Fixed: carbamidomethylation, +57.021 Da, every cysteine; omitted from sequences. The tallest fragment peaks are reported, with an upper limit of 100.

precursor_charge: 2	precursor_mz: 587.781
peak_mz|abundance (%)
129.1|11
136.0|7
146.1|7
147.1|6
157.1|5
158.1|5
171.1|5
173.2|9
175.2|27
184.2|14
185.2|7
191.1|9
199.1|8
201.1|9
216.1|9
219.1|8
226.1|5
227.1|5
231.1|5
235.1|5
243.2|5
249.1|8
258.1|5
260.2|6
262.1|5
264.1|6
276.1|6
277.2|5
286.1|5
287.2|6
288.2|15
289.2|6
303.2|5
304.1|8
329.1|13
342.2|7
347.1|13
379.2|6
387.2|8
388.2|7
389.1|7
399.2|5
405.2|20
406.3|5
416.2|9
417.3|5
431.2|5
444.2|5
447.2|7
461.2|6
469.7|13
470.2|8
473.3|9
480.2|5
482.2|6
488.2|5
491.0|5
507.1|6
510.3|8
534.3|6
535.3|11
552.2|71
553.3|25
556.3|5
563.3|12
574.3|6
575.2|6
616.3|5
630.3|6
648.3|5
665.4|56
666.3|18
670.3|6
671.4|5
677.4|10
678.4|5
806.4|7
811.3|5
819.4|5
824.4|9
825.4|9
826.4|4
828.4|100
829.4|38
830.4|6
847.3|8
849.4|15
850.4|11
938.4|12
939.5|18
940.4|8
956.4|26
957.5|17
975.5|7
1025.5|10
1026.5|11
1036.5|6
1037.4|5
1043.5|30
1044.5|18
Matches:
#1 MSQYIFTER (0.99)
Theoretical neutral mass: 1173.5488 Da | Explained intensity: 55% | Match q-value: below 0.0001 | From protein: Small ribosomal subunit protein uS2 (rpsB, Q116Q2) | Species: Trichodesmium erythraeum
Peak identities: 175.2 -> y1 +R, 304.1 -> y2 +E, 405.2 -> y3 +T, 552.2 -> y4 +F, 665.4 -> y5 +I, 828.4 -> y6 +Y, 956.4 -> y7 +Q, 1043.5 -> y8 +S, 219.1 -> b2 +MS, 347.1 -> b3 +Q, 510.3 -> b4 +Y, 157.1 -> y1-18, 158.1 -> y1-17, 286.1 -> y2-18, 387.2 -> y3-18, 534.3 -> y4-18, 535.3 -> y4-17, 938.4 -> y7-18, 1025.5 -> y8-18, 1026.5 -> y8-17, 201.1 -> b2-18, 329.1 -> b3-18, 191.1 -> a2, 482.2 -> a4, 136.0 -> imm. Y, 406.3 -> y3 isotope, 553.3 -> y4 isotope, 666.3 -> y5 isotope, 829.4 -> y6 isotope, 957.5 -> y7 isotope, 1044.5 -> y8 isotope

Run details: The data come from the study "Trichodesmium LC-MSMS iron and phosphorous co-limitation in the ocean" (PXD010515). Species: Trichodesmium erythraeum IMS101. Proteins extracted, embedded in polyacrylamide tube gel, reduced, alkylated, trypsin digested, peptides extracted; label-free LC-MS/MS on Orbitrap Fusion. Conditions of this sample: strain: IMS101. Protease used: trypsin. The peptides were measured on Orbitrap Fusion. Low-resolution MS/MS; allow 0.5 m/z on fragment masses.